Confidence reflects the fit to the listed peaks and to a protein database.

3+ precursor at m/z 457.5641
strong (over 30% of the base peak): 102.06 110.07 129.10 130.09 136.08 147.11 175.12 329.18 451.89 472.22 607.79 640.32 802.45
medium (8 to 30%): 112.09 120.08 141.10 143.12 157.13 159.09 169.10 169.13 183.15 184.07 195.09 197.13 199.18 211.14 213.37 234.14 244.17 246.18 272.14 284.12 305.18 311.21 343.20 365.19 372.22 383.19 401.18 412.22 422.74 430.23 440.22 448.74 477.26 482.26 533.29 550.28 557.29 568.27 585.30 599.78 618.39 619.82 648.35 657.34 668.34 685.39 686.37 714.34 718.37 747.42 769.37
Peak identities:
175.12: y1
657.34: y4
329.18: y4²⁺
550.28: y8²⁺
607.79: y9²⁺
272.14: b2
401.18: b3
472.22: b4
585.30: b5
714.34: b6
477.26: y3-NH3
640.32: y4-NH3
568.27: b5-NH3
451.89: prec-NH3³⁺
102.06: immonium E
112.09: immonium R-NH3
136.08: immonium Y
Call: RDEALEYYRR [confident, 99%]
Chemical formula: C59H91N19O19
Precursor mass error: -2.5 ppm
Bonds covered: 7 of 9
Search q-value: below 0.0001
Measured neutral mass: 1369.670 Da

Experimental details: The material is from Maribacter sp. MAR_2009_72. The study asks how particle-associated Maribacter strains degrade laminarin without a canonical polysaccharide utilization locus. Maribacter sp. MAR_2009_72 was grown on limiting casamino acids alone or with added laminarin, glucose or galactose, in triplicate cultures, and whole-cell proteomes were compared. Experimental condition: strain: MAR_2009_72 (DSM 29384); material: cells; medium: HaHa_100V with 0.3 g/L casamino acids; treatment: galactose; dose: 2 g/L; time: harvest at OD600 0.25. Proteolysis was carried out with trypsin. Spectra were recorded on Q Exactive HF using HCD fragmentation.